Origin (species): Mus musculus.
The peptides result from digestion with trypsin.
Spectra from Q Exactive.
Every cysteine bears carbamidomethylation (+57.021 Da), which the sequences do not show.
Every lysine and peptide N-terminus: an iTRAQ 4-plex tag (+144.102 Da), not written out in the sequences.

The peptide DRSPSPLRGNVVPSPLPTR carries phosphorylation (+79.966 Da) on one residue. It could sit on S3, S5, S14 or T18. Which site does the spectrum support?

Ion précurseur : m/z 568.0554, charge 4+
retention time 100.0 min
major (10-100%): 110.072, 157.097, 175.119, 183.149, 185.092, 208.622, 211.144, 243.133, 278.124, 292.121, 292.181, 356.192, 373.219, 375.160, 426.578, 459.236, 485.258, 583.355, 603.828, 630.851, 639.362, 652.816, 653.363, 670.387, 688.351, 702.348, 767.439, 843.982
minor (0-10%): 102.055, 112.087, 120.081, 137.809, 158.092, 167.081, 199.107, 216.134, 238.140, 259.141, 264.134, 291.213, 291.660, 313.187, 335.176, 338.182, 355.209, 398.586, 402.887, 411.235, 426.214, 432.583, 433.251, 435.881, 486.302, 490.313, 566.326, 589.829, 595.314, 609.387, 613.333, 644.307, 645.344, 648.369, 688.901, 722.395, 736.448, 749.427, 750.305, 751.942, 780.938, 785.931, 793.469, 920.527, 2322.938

When tested against b3^2 at 292.121 and y16^2 at 843.982, the placement at S3 holds and the placement at S5 does not. b10^2 at 652.816, y6 at 670.387 and y7 at 767.439 can be matched with the modification on S3, but not with it on S14. Fits S3, not T18: y3 at 373.219, y5 at 583.355 and y7 at 767.439. The position is S3, as in DRS[Phospho]PSPLRGNVVPSPLPTR.

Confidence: near certain, 99%
Fragment annotation:
y7 767.439
y5 583.355
y3 373.219
b3-98^2 243.133
y1 175.119
y3-17 356.192
b10-98^2 603.828
b10^2 652.816
b3-98 485.258
internal PS-28 157.097
y6 670.387
b5-18^2 375.160
internal PL-28 183.149
b11^2 702.348
y6-17 653.363
internal PS 185.092
b2^2 208.622
b3^2 292.121
y16^2 843.982
internal PL 211.144
y5^2 292.181
y2-17 259.141
y14^2 751.942
y4 486.302
b10-17^2 644.307
internal PT 199.107
internal NVV 313.187
y7-18 749.427
b4-98^2 291.660
internal PS-18 167.081
y5-17 566.326
immonium R-17 112.087
b5-98^2 335.176
y1-17 158.092
y3-18 355.209